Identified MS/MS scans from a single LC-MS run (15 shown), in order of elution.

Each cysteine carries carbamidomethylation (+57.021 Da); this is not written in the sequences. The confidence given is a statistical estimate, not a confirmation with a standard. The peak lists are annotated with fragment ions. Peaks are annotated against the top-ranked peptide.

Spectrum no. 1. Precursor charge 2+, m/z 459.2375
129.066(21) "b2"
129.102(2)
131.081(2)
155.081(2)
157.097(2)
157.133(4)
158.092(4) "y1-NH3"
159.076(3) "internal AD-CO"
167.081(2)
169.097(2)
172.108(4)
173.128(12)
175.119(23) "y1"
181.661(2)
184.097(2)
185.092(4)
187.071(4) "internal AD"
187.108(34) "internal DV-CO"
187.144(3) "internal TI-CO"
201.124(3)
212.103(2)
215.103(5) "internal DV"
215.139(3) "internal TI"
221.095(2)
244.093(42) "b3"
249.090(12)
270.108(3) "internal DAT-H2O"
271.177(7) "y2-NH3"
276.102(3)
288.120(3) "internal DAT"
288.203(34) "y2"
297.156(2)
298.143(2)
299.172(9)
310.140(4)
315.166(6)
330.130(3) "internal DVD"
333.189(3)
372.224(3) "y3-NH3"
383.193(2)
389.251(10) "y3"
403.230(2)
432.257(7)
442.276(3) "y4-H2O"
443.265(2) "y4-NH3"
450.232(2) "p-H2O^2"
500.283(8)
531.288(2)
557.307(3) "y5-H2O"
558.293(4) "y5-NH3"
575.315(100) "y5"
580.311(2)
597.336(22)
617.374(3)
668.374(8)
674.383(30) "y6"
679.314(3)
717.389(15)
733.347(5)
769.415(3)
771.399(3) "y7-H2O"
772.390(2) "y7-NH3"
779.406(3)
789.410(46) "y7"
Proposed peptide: GADVDATIR (confidence 0.99)
Modified residues: none | Error: -1.0 ppm | Bond coverage: 6 of 8
Probably mixed in: M[Oxidation]TAPPDLR/2 at m/z 458.73, with 249.090 -> b2, 403.230 -> y3, 500.283 -> y4, 597.336 -> y5, 668.374 -> y6, 769.415 -> y7

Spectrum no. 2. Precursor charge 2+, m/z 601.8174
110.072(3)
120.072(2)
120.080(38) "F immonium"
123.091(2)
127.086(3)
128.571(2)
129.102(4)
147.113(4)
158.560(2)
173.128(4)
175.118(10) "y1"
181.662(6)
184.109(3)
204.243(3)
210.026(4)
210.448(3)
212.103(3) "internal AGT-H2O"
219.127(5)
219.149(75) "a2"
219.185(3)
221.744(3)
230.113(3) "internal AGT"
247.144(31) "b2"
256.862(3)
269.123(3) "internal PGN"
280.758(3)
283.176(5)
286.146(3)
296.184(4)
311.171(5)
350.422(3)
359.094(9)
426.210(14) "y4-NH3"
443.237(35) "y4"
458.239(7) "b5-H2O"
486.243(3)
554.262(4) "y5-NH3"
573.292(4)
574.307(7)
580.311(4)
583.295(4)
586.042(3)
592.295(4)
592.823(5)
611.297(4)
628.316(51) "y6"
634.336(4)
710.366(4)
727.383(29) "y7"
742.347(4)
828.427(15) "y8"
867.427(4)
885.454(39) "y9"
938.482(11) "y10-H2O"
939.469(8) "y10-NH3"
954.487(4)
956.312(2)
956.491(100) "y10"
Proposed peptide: FVAGTVGQPGNR (confidence 0.99)
Modified residues: none | Error: -0.1 ppm | Bond coverage: 7 of 11

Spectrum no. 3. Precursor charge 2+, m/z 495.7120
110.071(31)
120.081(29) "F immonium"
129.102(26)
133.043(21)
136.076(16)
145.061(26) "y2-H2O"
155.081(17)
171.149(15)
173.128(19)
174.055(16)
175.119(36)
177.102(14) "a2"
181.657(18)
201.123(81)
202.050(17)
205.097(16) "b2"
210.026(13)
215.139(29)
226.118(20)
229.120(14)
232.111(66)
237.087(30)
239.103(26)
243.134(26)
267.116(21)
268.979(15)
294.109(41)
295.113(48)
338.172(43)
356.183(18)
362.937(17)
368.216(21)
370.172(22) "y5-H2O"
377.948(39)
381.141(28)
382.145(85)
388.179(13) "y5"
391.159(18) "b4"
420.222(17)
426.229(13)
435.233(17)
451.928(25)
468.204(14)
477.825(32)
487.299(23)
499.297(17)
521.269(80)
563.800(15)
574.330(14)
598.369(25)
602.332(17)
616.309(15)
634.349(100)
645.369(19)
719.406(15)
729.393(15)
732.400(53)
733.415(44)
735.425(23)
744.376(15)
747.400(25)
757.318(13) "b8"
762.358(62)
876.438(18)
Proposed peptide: FGADPDPGAGS (confidence 0.90)
Modified residues: none | Error: +0.4 ppm | Bond coverage: 4 of 10

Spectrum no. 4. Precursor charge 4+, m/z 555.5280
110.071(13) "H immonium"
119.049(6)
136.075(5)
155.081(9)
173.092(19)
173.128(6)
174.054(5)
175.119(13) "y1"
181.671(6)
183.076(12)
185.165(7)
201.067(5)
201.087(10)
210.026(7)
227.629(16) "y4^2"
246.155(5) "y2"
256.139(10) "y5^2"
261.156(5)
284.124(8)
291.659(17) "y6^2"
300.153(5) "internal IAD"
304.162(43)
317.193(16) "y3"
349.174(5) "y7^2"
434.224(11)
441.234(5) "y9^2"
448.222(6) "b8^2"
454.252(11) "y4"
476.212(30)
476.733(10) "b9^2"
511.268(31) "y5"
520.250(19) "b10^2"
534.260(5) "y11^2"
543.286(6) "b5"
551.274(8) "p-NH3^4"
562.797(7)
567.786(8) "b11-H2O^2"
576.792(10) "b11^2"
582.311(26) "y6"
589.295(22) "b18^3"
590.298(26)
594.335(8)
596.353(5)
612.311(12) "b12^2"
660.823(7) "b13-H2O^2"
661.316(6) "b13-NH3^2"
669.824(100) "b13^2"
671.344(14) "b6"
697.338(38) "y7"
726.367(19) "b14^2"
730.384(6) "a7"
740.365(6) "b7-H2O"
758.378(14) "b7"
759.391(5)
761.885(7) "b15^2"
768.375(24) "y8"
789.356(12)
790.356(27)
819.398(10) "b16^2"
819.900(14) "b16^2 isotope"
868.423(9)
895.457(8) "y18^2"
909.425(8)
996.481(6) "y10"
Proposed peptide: ARDSLQSHGSIADLADAGHAAR (confidence 0.99)
Modified residues: none | Error: -0.5 ppm | Bond coverage: 18 of 21

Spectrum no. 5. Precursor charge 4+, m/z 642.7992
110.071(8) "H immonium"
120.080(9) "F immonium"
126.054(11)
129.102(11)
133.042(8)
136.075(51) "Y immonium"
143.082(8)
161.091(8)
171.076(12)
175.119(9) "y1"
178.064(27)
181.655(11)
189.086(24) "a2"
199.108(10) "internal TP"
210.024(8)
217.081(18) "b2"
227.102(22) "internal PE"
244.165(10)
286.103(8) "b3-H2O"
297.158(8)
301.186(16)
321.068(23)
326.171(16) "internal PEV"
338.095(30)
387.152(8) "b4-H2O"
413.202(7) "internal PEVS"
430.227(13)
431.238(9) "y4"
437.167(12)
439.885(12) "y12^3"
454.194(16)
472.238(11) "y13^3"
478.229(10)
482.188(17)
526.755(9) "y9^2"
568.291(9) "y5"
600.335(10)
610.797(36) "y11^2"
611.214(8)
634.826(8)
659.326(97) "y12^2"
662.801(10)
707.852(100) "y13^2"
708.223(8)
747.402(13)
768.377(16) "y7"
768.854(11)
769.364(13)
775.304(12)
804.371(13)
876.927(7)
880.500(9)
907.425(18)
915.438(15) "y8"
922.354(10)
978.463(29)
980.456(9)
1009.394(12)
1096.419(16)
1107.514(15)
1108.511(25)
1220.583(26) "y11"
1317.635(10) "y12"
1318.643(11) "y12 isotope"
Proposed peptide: SESTPEVSSSYPPPAHFAEHANAR (confidence 0.90)
Modified residues: none | Error: +0.0 ppm | Bond coverage: 10 of 23

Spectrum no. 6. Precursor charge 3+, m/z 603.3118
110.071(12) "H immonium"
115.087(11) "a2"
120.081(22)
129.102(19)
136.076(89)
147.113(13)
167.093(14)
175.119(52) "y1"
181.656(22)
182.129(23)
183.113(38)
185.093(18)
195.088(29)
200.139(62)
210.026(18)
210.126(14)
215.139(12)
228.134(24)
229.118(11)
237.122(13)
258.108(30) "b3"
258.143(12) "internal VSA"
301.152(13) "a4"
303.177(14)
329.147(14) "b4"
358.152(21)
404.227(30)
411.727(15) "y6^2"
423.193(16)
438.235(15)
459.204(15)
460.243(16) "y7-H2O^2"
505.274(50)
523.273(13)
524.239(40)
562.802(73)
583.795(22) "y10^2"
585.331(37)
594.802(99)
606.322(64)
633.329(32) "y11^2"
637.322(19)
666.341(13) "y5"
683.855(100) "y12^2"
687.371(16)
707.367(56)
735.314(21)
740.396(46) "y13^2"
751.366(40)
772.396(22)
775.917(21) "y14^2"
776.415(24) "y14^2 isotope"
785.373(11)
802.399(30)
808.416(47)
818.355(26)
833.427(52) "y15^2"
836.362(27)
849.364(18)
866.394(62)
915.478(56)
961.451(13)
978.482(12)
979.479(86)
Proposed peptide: AADAITVSAADRPAHWR (confidence 0.99)
Modified residues: none | Error: +0.6 ppm | Bond coverage: 9 of 16
Probably mixed in: GHYTFETYTTTTTGAR/3 at m/z 602.95, with 195.088 -> b2, 303.177 -> y3, 358.152 -> b3, 404.227 -> y4, 505.274 -> y5, 606.322 -> y6, 707.367 -> y7, 735.314 -> b6, 808.416 -> y8, 836.362 -> b7

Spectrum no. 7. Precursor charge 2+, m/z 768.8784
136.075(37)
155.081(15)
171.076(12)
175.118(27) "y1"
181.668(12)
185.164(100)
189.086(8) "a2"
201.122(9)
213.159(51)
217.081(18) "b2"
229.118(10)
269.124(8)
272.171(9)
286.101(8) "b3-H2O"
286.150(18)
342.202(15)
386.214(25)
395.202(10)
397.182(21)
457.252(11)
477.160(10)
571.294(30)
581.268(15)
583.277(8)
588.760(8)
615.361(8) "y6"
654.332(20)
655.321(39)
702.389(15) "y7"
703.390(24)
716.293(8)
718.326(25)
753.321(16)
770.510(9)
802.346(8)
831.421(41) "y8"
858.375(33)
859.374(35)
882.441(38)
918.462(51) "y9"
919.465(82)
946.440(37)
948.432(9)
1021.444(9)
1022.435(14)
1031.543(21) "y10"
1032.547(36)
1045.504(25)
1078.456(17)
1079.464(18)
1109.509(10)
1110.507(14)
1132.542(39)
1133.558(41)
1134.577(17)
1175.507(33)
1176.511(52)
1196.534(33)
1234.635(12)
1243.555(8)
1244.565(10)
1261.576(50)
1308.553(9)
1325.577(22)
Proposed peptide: TDSTTLSESAINAAR (confidence 0.90)
Modified residues: none | Error: -0.3 ppm | Bond coverage: 7 of 14
Probably mixed in: IVESYDLM[Oxidation]NAGGPR/2 at m/z 769.37, with 213.159 -> b2, 272.171 -> y2, 342.202 -> b3, 386.214 -> y4, 457.252 -> y5, 571.294 -> y6, 718.326 -> y7, 946.440 -> y9, 1196.534 -> y11, 1325.577 -> y12

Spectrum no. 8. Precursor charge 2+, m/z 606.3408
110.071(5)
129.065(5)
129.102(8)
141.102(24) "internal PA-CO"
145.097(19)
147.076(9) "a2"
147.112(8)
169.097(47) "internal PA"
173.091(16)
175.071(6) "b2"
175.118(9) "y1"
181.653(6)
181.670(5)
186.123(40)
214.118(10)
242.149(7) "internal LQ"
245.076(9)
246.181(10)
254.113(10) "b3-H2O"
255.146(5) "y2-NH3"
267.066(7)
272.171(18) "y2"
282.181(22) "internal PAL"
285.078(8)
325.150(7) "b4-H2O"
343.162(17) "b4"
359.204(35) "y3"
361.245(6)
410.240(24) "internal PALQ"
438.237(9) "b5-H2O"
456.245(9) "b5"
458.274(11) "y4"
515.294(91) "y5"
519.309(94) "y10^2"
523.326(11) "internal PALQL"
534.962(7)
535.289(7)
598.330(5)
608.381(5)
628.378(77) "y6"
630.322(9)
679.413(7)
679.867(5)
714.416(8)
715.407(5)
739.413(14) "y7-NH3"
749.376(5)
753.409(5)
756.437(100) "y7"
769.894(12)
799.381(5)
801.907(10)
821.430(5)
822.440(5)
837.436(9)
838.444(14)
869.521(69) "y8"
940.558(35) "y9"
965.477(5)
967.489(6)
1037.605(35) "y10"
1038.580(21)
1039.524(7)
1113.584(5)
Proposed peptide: SSPALQLGVSPR (confidence 0.99)
Modified residues: none | Error: +0.1 ppm | Bond coverage: 10 of 11

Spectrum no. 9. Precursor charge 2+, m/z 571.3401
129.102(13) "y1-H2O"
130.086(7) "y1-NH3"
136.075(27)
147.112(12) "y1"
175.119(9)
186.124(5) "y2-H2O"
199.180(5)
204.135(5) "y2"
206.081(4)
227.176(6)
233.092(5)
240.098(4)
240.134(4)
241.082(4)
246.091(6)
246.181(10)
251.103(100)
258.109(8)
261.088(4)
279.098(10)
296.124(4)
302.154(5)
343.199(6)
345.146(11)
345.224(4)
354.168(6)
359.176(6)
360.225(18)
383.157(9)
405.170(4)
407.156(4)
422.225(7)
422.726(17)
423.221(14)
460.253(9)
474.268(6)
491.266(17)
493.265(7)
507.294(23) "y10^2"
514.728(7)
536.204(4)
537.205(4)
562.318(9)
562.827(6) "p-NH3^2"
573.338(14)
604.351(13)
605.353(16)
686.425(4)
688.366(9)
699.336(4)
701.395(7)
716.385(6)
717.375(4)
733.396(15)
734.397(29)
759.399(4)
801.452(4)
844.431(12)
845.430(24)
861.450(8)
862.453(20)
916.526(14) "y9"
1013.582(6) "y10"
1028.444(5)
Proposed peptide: KPPFGIGQIGK (confidence 0.90)
Modified residues: none | Error: +0.1 ppm | Bond coverage: 4 of 10
Probably mixed in: DYQELMNVK/2 at m/z 570.27, with 246.181 -> y2, 279.098 -> b2, 360.225 -> y3, 407.156 -> b3, 491.266 -> y4, 604.351 -> y5, 733.396 -> y6, 861.450 -> y7

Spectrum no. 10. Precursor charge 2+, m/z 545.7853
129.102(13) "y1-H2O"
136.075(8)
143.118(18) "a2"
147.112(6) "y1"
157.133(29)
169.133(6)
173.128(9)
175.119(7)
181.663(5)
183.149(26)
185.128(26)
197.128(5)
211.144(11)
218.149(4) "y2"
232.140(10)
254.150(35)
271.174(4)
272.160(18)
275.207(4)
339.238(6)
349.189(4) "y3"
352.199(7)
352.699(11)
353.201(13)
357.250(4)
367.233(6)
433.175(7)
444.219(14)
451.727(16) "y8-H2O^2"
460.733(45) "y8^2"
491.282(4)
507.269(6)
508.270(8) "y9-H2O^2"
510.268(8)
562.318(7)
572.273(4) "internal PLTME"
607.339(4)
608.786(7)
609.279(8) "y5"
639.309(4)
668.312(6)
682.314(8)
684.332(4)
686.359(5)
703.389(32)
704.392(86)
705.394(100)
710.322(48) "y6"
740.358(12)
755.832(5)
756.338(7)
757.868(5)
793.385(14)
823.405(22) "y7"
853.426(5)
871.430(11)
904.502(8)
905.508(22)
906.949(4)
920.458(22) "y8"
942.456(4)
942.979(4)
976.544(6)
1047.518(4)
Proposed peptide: GIPLTMEMAK (confidence 0.99)
Modified residues: none | Error: -0.2 ppm | Bond coverage: 7 of 9
Probably mixed in: QQQELGVLTEATYR/3 at m/z 545.95, with 175.119 -> y1, 510.268 -> y4, 639.309 -> y5, 684.332 -> b6, 740.358 -> y6

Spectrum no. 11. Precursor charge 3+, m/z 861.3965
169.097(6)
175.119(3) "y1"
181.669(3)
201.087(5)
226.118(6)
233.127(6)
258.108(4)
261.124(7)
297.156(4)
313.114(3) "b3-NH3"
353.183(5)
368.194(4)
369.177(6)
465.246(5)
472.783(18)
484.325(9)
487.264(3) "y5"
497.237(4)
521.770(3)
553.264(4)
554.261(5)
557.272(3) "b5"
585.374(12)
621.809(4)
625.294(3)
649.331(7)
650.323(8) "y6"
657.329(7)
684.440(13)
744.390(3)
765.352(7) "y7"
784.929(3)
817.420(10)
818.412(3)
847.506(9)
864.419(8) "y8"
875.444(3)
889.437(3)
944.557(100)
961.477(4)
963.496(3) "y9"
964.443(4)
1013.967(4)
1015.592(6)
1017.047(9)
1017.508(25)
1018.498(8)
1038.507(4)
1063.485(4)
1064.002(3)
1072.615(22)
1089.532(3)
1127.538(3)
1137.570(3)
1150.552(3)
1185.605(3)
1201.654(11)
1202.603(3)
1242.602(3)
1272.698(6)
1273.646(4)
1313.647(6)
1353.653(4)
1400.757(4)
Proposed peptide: SNQQVVFGHEFCGEVVDYGPGTR (confidence 0.90)
Modified residues: only the fixed ones | Error: +0.8 ppm | Bond coverage: 7 of 22
Probably mixed in: AGIQSEVYMGNLDAVR/2 at m/z 861.93, with 875.444 -> y8, 1038.507 -> y9, 1137.570 -> y10, 1353.653 -> y12

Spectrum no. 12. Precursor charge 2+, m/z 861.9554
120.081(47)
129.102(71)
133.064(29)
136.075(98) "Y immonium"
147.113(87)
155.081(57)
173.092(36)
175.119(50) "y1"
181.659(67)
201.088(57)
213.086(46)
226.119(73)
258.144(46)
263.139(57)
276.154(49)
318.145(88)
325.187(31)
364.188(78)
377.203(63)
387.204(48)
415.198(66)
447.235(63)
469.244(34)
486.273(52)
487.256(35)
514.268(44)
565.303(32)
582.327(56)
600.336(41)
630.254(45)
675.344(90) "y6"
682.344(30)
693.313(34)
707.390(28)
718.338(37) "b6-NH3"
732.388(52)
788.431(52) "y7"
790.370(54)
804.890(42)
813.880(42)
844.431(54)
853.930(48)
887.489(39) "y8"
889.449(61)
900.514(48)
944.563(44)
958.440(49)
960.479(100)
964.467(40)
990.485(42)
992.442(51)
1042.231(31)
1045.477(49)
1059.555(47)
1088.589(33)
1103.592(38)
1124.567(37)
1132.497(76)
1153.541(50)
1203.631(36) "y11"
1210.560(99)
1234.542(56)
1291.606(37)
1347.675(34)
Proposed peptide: KYDLTNTVLSLGQDR (confidence 0.90)
Modified residues: none | Error: +0.8 ppm | Bond coverage: 5 of 14

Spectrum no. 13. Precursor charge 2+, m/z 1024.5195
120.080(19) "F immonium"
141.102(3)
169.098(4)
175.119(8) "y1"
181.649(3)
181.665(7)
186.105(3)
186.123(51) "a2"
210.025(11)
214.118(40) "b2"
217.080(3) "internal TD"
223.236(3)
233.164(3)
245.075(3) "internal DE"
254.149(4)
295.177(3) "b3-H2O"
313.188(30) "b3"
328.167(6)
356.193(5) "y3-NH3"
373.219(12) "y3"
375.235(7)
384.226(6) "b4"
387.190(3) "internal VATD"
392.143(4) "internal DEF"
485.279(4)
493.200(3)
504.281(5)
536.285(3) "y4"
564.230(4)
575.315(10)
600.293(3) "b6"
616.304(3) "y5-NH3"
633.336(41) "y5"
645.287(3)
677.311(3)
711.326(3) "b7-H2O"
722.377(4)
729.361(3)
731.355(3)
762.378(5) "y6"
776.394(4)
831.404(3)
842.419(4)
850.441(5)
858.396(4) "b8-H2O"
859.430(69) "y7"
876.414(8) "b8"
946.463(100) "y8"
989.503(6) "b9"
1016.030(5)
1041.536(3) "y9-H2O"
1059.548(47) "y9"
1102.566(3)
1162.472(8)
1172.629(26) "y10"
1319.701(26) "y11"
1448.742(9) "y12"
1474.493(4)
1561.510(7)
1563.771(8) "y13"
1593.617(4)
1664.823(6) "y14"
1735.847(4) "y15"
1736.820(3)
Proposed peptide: NVVATDEFLLSPEPYPTR (confidence 0.99)
Modified residues: none | Error: -0.9 ppm | Bond coverage: 15 of 17

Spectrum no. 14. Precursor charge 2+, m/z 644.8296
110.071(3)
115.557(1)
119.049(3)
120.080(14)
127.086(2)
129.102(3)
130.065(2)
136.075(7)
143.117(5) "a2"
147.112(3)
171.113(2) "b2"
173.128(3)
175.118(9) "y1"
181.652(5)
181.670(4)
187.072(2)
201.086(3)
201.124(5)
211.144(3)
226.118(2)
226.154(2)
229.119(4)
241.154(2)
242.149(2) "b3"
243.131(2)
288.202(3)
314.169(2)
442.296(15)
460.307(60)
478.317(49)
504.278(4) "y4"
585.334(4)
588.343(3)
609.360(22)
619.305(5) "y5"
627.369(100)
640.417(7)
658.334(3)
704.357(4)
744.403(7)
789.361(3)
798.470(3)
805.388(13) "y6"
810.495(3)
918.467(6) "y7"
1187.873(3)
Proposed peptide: GLAELWDTVER (confidence 0.90)
Modified residues: none | Error: -1.0 ppm | Bond coverage: 7 of 10

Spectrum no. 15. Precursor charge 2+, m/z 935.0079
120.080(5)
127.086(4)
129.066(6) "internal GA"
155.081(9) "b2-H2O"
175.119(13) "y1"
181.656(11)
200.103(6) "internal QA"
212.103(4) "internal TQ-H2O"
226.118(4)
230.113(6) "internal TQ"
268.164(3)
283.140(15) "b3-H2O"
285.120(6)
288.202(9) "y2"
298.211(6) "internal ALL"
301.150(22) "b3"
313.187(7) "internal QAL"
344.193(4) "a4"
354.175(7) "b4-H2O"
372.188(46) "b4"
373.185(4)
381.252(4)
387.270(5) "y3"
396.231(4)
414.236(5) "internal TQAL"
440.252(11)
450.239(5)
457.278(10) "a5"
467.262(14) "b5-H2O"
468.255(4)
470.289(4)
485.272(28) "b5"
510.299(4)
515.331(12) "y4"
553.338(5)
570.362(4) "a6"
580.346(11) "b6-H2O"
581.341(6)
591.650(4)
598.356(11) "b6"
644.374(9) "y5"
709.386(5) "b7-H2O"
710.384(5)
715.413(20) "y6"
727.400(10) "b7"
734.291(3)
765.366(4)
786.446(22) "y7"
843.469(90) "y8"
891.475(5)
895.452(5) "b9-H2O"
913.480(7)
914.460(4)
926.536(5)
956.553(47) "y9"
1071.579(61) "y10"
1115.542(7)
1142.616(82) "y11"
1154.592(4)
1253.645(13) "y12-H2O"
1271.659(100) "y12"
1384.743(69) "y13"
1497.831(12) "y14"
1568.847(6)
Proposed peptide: ATQALLEADIGAAEQVIR (confidence 0.99)
Modified residues: none | Error: +0.5 ppm | Bond coverage: 15 of 17

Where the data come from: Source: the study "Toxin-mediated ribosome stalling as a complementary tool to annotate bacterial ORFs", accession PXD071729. Sample: Mycobacterium tuberculosis H37Rv. Digestion of the proteins employed trypsin. The peptides were measured on Orbitrap Eclipse.